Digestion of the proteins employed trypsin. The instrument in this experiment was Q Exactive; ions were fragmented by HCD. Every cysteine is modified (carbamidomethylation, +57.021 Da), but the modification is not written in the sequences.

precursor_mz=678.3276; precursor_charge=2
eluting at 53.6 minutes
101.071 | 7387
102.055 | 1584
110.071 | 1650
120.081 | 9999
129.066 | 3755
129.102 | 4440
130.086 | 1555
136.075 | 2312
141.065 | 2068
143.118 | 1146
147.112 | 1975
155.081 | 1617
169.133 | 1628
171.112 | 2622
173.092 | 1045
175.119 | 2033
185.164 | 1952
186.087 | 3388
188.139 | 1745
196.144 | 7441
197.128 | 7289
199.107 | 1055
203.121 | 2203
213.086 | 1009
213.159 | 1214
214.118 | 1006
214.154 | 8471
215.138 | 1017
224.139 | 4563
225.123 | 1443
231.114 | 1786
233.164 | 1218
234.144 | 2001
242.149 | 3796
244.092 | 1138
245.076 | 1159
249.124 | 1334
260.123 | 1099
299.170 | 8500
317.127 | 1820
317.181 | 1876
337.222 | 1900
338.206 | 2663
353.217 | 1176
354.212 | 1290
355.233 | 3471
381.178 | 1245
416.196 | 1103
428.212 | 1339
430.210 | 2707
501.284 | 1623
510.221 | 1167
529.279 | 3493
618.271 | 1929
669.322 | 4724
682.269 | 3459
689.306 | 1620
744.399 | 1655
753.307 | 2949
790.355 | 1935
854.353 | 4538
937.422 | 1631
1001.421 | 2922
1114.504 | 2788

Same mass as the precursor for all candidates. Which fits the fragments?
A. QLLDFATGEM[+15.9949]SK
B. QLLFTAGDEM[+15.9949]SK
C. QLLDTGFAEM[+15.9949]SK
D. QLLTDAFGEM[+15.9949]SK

The answer is B.

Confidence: 99%
Fragment ions: 147.112 (y1), 234.144 (y2), 381.178 (y3), 510.221 (y4), 682.269 (y6), 753.307 (y7), 854.353 (y8), 1001.421 (y9), 1114.504 (y10), 242.149 (b2), 355.233 (b3), 129.102 (y1-H2O), 130.086 (y1-NH3), 317.181 (y3-CH4SO), 618.271 (y6-CH4SO), 689.306 (y7-CH4SO), 790.355 (y8-CH4SO), 937.422 (y9-CH4SO), 224.139 (b2-H2O), 225.123 (b2-NH3), 337.222 (b3-H2O), 338.206 (b3-NH3), 101.071 (a1), 214.154 (a2), 669.322 (precursor-H2O++), 129.066 (internal AG), 155.081 (internal TA-H2O), 173.092 (internal TA), 231.114 (internal FT-H2O), 244.092 (internal AGD), 245.076 (internal DE), 249.124 (internal FT), 102.055 (immonium E), 120.081 (immonium F)